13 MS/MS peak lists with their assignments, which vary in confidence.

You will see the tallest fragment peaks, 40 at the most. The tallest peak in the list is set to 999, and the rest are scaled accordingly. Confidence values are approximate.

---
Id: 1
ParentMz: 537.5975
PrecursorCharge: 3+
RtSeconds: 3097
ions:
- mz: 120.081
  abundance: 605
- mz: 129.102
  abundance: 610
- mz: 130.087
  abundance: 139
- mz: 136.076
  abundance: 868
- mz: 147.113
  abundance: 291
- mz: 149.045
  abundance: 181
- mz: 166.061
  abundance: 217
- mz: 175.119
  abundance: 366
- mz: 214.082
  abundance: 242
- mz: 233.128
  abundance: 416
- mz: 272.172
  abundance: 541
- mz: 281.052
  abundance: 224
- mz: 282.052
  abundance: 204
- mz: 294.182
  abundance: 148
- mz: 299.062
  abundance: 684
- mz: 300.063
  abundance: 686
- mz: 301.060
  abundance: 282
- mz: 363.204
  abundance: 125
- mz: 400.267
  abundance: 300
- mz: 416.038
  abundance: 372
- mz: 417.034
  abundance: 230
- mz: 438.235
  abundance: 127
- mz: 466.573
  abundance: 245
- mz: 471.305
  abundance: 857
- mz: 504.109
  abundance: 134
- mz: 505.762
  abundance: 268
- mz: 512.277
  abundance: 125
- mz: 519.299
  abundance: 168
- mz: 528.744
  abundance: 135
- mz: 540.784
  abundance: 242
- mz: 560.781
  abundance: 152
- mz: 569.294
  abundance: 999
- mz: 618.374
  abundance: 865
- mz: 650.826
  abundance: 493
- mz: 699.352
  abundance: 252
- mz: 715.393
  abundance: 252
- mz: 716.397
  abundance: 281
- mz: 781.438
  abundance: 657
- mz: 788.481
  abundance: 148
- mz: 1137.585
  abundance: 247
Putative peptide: S(-18.01)SGPYGGGGQYFAKPR
Probability correct: 45%
Runners-up: SS(-18.01)GPYGGGGQYFAKPR - 45%
The doubt is over which residue is modified.
Neutral mass: 1609.771 Da
Peak labels (best match): 120.081: immonium F, 136.076: immonium Y, 175.119: y1, 214.082: b3, 272.172: y2, 400.267: y3, 466.573: y13(3+), 471.305: y4, 512.277: y9(2+), 540.784: y10(2+), 560.781: y11-NH3(2+), 569.294: y11(2+), 618.374: y5, 650.826: y12(2+), 699.352: y13(2+), 781.438: y6, 1137.585: y11

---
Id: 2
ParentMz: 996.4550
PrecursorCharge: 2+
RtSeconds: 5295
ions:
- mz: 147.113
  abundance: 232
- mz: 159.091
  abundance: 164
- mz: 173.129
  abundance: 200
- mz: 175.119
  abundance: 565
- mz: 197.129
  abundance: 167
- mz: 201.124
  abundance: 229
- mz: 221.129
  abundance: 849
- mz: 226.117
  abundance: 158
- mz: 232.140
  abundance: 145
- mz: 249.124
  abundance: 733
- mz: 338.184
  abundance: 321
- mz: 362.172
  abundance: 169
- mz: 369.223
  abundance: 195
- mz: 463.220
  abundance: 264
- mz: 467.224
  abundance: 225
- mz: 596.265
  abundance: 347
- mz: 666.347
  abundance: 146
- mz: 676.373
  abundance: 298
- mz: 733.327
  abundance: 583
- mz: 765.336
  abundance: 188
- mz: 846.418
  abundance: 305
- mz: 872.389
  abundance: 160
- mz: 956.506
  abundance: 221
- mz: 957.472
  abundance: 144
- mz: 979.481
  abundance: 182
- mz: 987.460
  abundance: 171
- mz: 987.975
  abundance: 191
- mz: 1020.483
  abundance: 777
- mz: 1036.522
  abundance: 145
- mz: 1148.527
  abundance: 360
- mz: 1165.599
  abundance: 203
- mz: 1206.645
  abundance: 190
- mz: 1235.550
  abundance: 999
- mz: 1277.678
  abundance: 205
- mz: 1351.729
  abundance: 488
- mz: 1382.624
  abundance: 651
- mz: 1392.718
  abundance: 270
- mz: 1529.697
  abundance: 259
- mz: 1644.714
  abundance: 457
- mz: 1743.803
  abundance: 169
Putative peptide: TFVDFFSQC(+71.04)LHEEYR
Probability correct: 75%
Runners-up: none
Neutral mass: 1990.895 Da
Peak labels: 175.119: y1, 221.129: a2, 249.124: b2, 338.184: y2, 362.172: int(FVD), 463.220: b4, 467.224: y3, 596.265: y4, 733.327: y5, 765.336: y11(2+), 846.418: y6, 872.389: y13(2+), 987.460: precursor-H2O(2+), 1148.527: y8, 1235.550: y9, 1382.624: y10, 1529.697: y11, 1644.714: y12, 1743.803: y13

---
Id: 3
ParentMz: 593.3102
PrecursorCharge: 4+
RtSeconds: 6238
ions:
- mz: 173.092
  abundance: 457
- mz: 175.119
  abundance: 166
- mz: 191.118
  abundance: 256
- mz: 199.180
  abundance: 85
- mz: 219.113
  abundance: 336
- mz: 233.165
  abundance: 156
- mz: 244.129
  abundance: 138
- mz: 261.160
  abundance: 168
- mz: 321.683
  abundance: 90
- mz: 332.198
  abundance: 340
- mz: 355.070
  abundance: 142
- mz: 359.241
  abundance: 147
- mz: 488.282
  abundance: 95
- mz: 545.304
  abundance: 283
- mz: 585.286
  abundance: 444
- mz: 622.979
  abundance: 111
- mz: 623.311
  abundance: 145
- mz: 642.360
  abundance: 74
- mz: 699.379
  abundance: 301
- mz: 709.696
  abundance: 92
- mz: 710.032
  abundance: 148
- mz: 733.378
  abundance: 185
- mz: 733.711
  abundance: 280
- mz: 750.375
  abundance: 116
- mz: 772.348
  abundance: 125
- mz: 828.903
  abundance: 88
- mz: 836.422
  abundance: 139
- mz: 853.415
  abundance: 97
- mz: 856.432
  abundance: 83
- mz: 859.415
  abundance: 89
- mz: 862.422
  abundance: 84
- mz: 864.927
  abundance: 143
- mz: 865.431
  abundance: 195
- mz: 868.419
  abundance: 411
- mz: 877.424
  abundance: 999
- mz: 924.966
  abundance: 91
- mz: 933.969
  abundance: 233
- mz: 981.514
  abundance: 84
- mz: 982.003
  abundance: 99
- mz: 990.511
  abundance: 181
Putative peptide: TAAFLLPILSQIYSDGPGEALR, carrying a potassium ion in place of a proton (+37.956 Da) at an undetermined site
Probability correct: 90%
Runners-up: none
Neutral mass: 2369.212 Da
Peak labels: 173.092: b2, 175.119: y1, 191.118: int(AF-CO), 219.113: int(AF), 233.165: int(FL-CO), 244.129: b3, 261.160: int(FL), 321.683: y6(2+), 332.198: int(AFL), 359.241: y3, 488.282: y4, 545.304: y5, 642.360: y6, 699.379: y7, 828.903: y15(2+), 868.419: y16-H2O(2+), 877.424: y16(2+), 924.966: y17-H2O(2+), 933.969: y17(2+), 981.514: y18-H2O(2+), 982.003: y18-NH3(2+), 990.511: y18(2+)

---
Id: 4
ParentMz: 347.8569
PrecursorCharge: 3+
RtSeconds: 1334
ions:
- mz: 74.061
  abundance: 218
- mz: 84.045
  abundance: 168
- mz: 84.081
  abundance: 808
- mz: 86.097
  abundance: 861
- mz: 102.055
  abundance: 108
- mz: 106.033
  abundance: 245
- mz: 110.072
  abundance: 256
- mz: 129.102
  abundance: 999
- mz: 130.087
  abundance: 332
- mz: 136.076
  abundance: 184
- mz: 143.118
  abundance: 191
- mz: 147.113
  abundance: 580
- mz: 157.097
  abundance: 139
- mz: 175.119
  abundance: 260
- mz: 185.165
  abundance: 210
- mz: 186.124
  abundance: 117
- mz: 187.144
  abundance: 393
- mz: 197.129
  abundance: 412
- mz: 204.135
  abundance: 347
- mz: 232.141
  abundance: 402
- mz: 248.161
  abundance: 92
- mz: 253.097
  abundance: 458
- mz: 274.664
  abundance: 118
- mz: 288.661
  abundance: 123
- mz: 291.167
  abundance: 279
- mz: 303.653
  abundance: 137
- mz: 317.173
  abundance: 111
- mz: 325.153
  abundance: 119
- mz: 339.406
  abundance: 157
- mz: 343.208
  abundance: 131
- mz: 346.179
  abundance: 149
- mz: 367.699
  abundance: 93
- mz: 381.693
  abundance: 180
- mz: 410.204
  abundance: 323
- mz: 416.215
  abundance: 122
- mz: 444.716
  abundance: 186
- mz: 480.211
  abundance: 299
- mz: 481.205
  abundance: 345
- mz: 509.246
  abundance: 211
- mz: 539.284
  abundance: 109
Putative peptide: unidentified
Neutral mass: 1040.549 Da

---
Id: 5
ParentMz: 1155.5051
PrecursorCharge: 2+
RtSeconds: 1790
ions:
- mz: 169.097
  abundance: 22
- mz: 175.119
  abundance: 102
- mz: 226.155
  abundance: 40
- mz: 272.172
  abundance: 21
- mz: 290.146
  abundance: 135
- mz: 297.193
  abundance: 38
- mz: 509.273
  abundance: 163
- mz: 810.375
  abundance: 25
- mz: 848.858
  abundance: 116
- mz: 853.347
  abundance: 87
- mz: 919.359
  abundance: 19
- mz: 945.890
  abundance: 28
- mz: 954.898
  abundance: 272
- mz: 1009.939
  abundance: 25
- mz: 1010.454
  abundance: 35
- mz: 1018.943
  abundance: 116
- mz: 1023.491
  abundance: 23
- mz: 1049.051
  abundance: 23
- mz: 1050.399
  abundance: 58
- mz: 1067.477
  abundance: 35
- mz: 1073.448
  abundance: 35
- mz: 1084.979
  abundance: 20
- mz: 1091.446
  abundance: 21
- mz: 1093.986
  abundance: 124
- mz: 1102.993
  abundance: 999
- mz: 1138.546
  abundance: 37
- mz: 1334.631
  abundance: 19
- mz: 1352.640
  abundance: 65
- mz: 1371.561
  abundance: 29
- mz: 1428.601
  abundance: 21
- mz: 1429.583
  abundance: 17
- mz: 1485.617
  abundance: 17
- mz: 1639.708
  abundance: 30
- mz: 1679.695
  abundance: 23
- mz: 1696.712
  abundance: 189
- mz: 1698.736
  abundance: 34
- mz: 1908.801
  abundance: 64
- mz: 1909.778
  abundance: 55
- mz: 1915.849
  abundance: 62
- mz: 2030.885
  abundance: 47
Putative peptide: unidentified
Neutral mass: 2308.996 Da

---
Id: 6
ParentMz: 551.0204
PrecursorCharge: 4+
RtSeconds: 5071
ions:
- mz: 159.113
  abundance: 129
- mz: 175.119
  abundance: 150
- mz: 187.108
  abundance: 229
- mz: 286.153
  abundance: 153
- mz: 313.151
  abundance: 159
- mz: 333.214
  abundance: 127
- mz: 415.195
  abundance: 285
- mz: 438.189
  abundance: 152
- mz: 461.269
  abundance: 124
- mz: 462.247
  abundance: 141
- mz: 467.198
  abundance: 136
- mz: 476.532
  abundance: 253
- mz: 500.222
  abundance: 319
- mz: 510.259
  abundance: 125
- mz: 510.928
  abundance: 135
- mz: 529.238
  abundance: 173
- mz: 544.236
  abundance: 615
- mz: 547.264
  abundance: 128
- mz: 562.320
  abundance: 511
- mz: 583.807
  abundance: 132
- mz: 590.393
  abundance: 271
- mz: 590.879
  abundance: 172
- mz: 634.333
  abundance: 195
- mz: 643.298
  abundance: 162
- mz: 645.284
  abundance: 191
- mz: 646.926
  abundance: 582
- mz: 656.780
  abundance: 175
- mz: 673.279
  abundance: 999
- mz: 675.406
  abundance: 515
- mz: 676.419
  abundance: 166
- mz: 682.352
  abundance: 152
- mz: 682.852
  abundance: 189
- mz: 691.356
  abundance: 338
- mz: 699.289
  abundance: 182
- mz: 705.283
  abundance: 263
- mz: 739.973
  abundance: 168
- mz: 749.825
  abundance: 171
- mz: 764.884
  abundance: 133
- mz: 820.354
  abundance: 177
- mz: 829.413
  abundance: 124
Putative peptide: unknown
Neutral mass: 2200.052 Da

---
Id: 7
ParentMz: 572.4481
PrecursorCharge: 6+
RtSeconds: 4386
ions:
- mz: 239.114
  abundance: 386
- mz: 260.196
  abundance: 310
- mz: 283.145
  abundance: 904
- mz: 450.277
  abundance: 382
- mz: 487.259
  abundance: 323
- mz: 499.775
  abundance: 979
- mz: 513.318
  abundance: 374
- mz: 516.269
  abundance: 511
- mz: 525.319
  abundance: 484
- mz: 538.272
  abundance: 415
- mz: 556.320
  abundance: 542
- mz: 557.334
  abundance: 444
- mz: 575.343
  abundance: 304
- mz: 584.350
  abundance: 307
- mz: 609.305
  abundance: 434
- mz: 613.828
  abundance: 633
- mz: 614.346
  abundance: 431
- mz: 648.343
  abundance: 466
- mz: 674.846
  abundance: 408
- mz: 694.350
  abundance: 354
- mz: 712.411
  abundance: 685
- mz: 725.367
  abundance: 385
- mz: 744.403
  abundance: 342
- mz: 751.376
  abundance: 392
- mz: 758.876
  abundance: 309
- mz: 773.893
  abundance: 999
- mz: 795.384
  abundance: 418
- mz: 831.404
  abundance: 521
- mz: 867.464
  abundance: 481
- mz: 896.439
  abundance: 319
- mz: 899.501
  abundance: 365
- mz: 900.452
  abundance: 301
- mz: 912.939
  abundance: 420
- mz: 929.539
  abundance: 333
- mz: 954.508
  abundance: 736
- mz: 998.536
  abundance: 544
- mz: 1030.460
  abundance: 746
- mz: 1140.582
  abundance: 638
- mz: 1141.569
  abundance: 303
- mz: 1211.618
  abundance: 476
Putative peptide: LKYQHTGAVLDC(+57.02)AFYDPTHAWSGGLDHQLK as its M+1 isotope
Probability correct: 90%
Runners-up: none
Bond coverage: 14 of 29 | Neutral mass: 3428.645 Da (M+1 peak)
Peak labels: 239.114: int(HT), 260.196: y2, 499.775: b9(2+), 516.269: y14(3+), 525.319: y4, 556.320: b10(2+), 613.828: b11(2+), 674.846: y12(2+), 725.367: y13(2+), 773.893: y14(2+), 831.404: y15(2+), 867.464: y8, 912.939: y16(2+), 954.508: y9, 998.536: b9, 1140.582: y10, 1211.618: y11

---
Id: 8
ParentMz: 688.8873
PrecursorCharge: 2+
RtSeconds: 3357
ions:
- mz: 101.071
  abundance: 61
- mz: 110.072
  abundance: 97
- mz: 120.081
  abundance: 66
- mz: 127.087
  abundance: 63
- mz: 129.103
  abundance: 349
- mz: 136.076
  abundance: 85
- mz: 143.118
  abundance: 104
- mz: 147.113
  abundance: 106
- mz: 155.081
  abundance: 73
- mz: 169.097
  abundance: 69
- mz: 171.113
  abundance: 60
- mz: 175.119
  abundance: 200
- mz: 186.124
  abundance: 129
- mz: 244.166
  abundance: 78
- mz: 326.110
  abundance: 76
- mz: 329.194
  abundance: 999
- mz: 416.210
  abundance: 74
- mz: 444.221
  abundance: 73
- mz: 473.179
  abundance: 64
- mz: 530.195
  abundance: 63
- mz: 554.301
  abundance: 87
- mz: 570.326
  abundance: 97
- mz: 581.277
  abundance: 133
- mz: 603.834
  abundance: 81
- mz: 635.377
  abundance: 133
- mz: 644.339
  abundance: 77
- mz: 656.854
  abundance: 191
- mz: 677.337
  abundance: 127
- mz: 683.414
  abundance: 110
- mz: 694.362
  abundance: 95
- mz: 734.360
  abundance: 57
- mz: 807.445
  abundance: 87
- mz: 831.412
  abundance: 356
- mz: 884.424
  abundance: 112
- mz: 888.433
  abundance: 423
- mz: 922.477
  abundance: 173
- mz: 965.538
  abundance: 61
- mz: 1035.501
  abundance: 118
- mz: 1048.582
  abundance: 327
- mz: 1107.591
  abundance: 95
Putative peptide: GIVK(+57.02)DIIHDPGR
Probability correct: 75%
Runners-up: none
Neutral mass: 1375.760 Da
Peak labels: 110.072: immonium H, 127.087: int(PG-CO), 143.118: a2, 155.081: int(PG), 171.113: b2, 175.119: y1, 329.194: y3, 444.221: y4, 554.301: y9(2+), 570.326: b5, 581.277: y5, 603.834: y10(2+), 677.337: y6-NH3, 683.414: b6, 694.362: y6, 807.445: y7, 922.477: y8, 1048.582: b9, 1107.591: y9

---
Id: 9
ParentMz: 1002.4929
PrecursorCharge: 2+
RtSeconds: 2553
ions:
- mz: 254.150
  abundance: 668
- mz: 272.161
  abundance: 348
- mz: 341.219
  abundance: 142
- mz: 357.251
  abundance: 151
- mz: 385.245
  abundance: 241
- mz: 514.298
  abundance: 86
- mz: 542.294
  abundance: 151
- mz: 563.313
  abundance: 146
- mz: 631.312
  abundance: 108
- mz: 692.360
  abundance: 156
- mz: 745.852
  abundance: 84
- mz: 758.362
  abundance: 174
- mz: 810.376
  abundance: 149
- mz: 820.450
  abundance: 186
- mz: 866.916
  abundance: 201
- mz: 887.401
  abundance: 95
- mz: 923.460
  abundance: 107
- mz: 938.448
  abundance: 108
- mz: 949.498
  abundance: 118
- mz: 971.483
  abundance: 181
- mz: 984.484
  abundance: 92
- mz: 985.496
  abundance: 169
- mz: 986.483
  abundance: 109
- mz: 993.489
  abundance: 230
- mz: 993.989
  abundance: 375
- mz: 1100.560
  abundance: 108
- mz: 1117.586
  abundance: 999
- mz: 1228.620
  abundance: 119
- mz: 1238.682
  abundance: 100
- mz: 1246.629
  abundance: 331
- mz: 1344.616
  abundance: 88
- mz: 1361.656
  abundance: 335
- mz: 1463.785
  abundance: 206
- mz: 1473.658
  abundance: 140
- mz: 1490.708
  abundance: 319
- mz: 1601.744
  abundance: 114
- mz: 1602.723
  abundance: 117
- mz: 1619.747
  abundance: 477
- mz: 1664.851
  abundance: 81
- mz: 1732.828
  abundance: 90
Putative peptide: no confident match
Neutral mass: 2002.971 Da

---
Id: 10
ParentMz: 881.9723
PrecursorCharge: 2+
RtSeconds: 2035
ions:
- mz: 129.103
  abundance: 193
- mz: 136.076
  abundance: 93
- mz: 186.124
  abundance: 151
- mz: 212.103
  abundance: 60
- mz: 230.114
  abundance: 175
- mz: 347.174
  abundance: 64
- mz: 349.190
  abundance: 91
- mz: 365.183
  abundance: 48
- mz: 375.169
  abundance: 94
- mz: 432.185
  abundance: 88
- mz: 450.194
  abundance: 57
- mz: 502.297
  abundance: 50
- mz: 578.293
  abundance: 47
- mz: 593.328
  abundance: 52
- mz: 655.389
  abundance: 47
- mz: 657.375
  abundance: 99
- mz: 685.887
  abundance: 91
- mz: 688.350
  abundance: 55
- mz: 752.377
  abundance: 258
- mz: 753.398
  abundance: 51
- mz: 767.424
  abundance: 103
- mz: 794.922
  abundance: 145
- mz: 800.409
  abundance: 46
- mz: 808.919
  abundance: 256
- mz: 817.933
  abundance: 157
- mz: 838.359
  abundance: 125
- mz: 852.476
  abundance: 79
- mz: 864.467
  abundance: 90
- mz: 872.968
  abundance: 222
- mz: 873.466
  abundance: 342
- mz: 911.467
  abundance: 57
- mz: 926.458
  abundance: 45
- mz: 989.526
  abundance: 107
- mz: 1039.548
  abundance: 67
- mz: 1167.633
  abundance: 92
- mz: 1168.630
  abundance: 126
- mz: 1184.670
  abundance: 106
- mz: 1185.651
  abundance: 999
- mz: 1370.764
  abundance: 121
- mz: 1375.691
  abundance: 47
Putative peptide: GATYGKPVHH(+57.02)GVNQLK
Probability correct: 70%
Runners-up: none
Neutral mass: 1761.930 Da
Peak labels: 129.103: y1-H2O, 136.076: immonium Y, 186.124: int(GK), 212.103: b3-H2O, 230.114: b3, 349.190: int(YGK), 375.169: b4-H2O, 432.185: b5-H2O, 450.194: b5, 502.297: y4, 578.293: b6, 593.328: y10(2+), 657.375: y11(2+), 685.887: y12(2+), 688.350: b13(2+), 752.377: b14(2+), 767.424: y13(2+), 800.409: b15-NH3(2+), 808.919: b15(2+), 817.933: y14(2+), 852.476: y7, 872.968: precursor-H2O(2+), 873.466: precursor-NH3(2+), 911.467: b9, 989.526: y8, 1168.630: y10-NH3, 1185.651: y10, 1370.764: y12, 1375.691: b13

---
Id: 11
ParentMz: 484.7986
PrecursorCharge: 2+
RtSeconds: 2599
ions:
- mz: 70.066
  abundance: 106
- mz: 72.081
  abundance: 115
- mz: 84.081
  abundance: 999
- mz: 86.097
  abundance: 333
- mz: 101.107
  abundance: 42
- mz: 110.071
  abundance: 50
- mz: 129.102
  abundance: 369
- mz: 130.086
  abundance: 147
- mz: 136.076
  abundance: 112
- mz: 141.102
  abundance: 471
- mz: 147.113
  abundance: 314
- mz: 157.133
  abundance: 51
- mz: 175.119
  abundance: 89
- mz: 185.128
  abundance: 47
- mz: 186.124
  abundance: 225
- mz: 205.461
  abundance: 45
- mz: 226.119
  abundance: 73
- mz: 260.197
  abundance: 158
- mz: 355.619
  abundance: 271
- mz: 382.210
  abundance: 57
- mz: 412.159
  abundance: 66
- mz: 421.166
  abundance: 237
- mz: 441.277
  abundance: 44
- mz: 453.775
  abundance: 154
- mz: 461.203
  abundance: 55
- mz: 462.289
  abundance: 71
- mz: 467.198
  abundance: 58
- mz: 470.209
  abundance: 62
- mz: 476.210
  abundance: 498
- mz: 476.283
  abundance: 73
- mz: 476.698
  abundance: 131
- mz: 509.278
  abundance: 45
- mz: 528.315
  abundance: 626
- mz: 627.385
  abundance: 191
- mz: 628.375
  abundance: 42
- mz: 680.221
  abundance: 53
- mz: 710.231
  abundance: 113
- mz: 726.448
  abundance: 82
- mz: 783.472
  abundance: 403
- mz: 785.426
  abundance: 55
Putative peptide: (+57.02)-KGVVPGGGLK
Probability correct: 70%
Runners-up: K(+57.02)GVVPGGGLK - 20%
The doubt is over which residue is modified.
Neutral mass: 967.583 Da
Peak labels (best match): 70.066: immonium P, 72.081: immonium V, 84.081: immonium K-NH3, 86.097: immonium L/I, 101.107: immonium K, 129.102: y1-H2O, 130.086: y1-NH3, 147.113: y1, 186.124: b1, 226.119: b2-NH3, 260.197: y2, 382.210: int(PGGGL), 441.277: b4, 476.283: precursor-NH3(2+), 528.315: y6, 627.385: y7, 726.448: y8, 783.472: y9

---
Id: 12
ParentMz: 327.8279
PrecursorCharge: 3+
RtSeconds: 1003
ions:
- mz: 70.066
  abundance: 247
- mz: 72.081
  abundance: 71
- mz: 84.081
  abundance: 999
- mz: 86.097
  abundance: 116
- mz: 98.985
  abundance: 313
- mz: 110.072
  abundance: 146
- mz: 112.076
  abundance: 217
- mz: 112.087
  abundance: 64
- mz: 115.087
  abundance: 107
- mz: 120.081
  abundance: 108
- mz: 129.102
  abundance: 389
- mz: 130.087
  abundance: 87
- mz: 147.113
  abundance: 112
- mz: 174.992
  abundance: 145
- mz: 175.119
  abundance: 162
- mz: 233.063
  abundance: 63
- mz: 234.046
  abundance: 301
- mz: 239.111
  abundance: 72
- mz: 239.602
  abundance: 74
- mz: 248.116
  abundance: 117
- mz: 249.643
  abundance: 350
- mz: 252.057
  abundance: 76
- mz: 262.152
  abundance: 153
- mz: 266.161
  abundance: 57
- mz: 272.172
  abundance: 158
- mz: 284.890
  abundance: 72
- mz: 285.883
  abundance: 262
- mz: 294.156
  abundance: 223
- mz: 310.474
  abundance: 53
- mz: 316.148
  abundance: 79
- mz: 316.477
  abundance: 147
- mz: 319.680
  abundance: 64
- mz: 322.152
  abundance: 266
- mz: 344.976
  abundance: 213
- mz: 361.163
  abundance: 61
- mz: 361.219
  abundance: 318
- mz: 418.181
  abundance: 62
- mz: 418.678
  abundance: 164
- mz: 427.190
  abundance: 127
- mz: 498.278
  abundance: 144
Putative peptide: KDKDPVNK, carrying a calcium ion in place of two protons (+37.947 Da) at an undetermined site
Probability correct: 30%
Runners-up: none
Neutral mass: 980.462 Da
Peak labels: 70.066: immonium P, 72.081: immonium V, 84.081: immonium K-NH3, 129.102: y1-H2O, 130.087: y1-NH3, 147.113: y1, 322.152: precursor-NH3(3+), 361.163: b6(2+), 418.181: b7(2+), 418.678: y7-NH3(2+), 427.190: y7(2+)

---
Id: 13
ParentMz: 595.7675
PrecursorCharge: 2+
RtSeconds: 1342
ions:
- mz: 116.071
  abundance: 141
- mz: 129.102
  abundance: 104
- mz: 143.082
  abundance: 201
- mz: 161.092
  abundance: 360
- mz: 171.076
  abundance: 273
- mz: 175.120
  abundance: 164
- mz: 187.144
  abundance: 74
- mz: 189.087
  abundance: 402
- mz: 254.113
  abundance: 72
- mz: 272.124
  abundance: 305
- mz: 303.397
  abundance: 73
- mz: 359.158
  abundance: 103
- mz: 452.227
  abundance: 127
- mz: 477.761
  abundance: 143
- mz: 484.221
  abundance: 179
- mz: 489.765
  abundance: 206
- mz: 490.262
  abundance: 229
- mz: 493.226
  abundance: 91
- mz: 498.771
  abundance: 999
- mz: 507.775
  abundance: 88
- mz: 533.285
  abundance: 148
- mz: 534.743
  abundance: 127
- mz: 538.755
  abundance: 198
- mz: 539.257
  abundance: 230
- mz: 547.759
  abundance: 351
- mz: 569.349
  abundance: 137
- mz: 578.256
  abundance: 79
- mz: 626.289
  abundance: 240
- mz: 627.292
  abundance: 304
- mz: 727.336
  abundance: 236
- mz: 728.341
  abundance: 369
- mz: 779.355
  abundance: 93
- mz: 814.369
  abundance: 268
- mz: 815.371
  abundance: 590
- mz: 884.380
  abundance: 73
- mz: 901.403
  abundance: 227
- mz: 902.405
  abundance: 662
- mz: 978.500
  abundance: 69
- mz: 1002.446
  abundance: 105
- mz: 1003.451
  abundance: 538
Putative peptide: STTSSTSSGGYR
Probability correct: 99%
Runners-up: none
Precursor mass error: -0.6 ppm | Bond coverage: 8 of 11 | Neutral mass: 1189.520 Da
Peak labels: 161.092: a2, 171.076: b2-H2O, 175.120: y1, 189.087: b2, 272.124: b3-H2O, 359.158: b4-H2O, 452.227: y4, 539.257: y5, 626.289: y6, 727.336: y7, 814.369: y8, 884.380: y9-NH3, 901.403: y9, 1002.446: y10

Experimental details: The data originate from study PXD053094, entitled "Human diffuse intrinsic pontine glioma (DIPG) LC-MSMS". The sample was sourced from Homo sapiens. Sample details: material: anti-Flag immunoprecipitate from whole-cell lysate; extract: Flag affinity pull-down, SDS-PAGE gel bands. The proteins had been digested by trypsin. Instrument used: Q Exactive HF. Fragmentation used: HCD.